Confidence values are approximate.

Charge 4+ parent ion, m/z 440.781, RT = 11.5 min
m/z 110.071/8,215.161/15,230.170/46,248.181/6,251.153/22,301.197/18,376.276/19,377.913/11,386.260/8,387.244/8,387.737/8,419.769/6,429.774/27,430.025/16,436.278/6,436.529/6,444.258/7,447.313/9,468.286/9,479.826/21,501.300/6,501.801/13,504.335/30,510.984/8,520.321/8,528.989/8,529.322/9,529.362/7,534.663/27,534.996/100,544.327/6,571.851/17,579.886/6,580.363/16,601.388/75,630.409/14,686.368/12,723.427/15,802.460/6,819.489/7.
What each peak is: 376.276 = y(1) +K(+229.16), 447.313 = y(2) +A, 504.335 = y(3) +G, 601.388 = y(4) +P, 301.197 = y(4)++, 479.826 = y(5)++ +K(+229.16), 529.362 = y(6)++ +V, 579.886 = y(7)++ +T, 630.409 = y(8)++ +T, 501.300 = b(2) +(+229.16)-RD, 251.153 = b(2)++, 802.460 = b(5) +TTV, 580.363 = b(6)++ +K(+229.16), 387.244 = b(6)+++, 686.368 = b(4)-NH3, 571.851 = b(6)-NH3++, 436.278 = parent-H2O++++, 230.170 = intact tag, 436.529 = parent-H2O++++ 13C
Top hit: (+229.16)-RDTTVK(+229.16)PGAK(+229.16) (prob. 0.99)
Modified residues: a TMT 6/10/11-plex tag on the N-terminus, a TMT 6/10/11-plex tag on K6 and a TMT 6/10/11-plex tag on K10 | Formula: C69[13C]12H141N18[15N]3O21 | Calculated monoisotopic mass: 1759.0925 Da | Share of listed intensity explained: 52% | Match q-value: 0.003 | Source protein: Anterior gradient protein 2 homolog (AGR2, O95994) | Residues: 21-30 | Precursor neutral mass: 1759.095 Da | Specificity: one end was not made by the enzyme

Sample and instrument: The sample derives from Homo sapiens. Recorded for this sample: material: sperm from semen; clinical group: normal. The peptides come from proteins digested with trypsin. The measurements used Orbitrap Fusion as the mass spectrometer and HCD for fragmentation.